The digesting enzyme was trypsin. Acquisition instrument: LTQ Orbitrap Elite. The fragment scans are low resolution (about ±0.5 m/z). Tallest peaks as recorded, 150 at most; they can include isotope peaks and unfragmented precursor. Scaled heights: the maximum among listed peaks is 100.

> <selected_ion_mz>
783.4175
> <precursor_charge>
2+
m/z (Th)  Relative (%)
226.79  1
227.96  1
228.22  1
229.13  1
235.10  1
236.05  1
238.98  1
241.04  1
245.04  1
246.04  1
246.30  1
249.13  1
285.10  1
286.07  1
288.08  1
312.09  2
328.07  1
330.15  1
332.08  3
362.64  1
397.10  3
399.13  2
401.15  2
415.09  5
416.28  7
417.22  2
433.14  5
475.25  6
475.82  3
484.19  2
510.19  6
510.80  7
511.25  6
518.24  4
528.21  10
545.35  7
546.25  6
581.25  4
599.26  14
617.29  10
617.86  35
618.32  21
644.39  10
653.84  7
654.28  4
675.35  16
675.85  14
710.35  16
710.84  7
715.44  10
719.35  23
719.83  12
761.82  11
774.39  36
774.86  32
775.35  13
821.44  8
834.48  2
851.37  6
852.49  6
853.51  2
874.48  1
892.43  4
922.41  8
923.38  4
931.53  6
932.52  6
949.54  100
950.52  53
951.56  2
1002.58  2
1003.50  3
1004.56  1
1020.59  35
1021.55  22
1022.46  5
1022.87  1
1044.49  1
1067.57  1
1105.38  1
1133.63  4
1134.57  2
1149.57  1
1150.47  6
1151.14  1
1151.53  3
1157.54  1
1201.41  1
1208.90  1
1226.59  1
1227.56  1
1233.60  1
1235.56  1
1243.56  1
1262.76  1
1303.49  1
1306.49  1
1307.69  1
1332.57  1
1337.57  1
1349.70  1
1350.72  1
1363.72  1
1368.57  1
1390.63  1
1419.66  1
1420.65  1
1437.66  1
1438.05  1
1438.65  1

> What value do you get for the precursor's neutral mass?
It comes to 1564.820 Da, via (m/z − 1.00728) × 2.

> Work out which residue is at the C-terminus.
K (lysine).

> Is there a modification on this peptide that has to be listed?
No, there is none to report.

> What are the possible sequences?
SEDTLAPHAVERLK
Probability: 99%

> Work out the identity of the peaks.
332.08 [b(3)], 415.09 [b(4)-H2O], 416.28 [y(3)], 417.22 [y(3)+i], 433.14 [b(4)], 475.25 [y(8)^2], 510.80 [y(9)^2], 518.24 [a(5)], 528.21 [b(5)-H2O], 545.35 [y(4)], 546.25 [b(5)], 599.26 [b(6)-H2O], 617.29 [b(6)], 617.86 [y(11)^2], 644.39 [y(5)], 653.84 [b(12)^2], 675.35 [y(12)^2], 710.35 [b(13)^2], 715.44 [y(6)], 774.39 [prec-H2O^2], 851.37 [b(8)], 852.49 [y(7)], 853.51 [y(7)+i], 922.41 [b(9)], 923.38 [b(9)+i], 931.53 [y(8)-H2O], 949.54 [y(8)], 950.52 [y(8)+i], 1002.58 [y(9)-H2O], 1020.59 [y(9)], 1133.63 [y(10)], 1134.57 [y(10)+i], 1150.47 [b(11)]

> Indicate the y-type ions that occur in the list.
y3, y4, y5, y6, y7, y8, y9, y10, y11 and y12.

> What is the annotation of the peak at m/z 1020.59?
The ion y(9) accounts for m/z 1020.59: the last 9 residues (APHAVERLK), charge 1+.

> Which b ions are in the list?
b3, b4, b5, b6, b8, b9, b11, b12 and b13.

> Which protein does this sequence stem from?
Heavy metal-binding domain-containing protein (BAE27_15630, A0A1E7YIQ0), residues 2 to 15.